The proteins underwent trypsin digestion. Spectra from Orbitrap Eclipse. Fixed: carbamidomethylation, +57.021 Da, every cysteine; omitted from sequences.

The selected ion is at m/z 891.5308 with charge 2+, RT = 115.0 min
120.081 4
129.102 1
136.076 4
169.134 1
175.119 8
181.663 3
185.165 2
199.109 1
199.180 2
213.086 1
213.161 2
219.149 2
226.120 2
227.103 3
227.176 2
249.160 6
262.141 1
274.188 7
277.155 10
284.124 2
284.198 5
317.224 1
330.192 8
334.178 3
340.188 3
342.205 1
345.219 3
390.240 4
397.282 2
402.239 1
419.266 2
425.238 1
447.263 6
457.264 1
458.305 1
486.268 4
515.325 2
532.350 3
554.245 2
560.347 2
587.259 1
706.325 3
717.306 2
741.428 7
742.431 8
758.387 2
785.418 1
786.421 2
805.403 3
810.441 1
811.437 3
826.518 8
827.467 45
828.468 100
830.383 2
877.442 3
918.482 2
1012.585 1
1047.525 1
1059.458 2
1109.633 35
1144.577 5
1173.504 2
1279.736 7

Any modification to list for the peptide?
No modifications to list.

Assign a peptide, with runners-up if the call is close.
LYLIGIPGEPTIVAGLR (confidence 0.99)

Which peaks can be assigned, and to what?
  136.076 imm Y
  175.119 y1
  249.160 a2
  277.155 b2
  284.124 internal-PGE
  284.198 internal-LIG
  345.219 y3
  390.240 b3
  397.282 internal-LIGI
  447.263 internal-YLIG
  515.325 y5
  532.350 a5
  560.347 b5
  826.518 y8
  1012.585 y10
  1109.633 y11
  1279.736 y13

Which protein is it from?
Neutral ceramidase (Rv0669c, O06769), residues 409 to 425.